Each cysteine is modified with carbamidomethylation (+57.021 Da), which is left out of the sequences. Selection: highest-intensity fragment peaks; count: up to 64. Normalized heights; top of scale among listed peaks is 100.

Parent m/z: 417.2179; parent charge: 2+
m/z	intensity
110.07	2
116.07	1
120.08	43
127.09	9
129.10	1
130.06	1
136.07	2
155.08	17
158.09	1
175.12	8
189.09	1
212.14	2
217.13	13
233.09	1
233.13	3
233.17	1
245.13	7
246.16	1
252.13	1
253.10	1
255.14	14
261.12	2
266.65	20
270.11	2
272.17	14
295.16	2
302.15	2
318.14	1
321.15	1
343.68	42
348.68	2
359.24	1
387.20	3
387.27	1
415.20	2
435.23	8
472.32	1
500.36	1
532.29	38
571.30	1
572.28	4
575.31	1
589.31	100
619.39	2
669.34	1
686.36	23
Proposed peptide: FPGPYPR (confidence 99%)
Modified residues: none
Molecular formula: C41H56N10O9
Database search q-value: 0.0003
Source protein: NADH dehydrogenase [ubiquinone] 1 beta subcomplex subunit 8, mitochondrial (NDUFB8, O95169)
Location: 37-43
Measured neutral mass: 832.421 Da
Residues the ladder does not order: none
Fragment assignments:
175.12	y1
272.17	y2
435.23	y3
532.29	y4
266.65	y4++
589.31	y5
295.16	y5++
686.36	y6
343.68	y6++
245.13	b2
302.15	b3
158.09	y1-NH3
255.14	y2-NH3
572.28	y5-NH3
669.34	y6-NH3
217.13	a2
127.09	internal PG-CO
155.08	internal PG
233.13	internal PY-CO
252.13	internal PGP
261.12	internal PY
318.14	internal GPY
415.20	internal PGPY
120.08	F immonium
136.07	Y immonium

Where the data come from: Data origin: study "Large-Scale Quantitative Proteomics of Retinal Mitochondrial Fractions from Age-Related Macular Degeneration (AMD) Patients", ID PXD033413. Taxon: Homo sapiens. Experimental condition: material: retinal pigment epithelium, organelle-enriched fraction; clinical group: early AMD (Minnesota Grading System stage 2). The proteins were cleaved with trypsin. The peptides were measured on Orbitrap Fusion Lumos.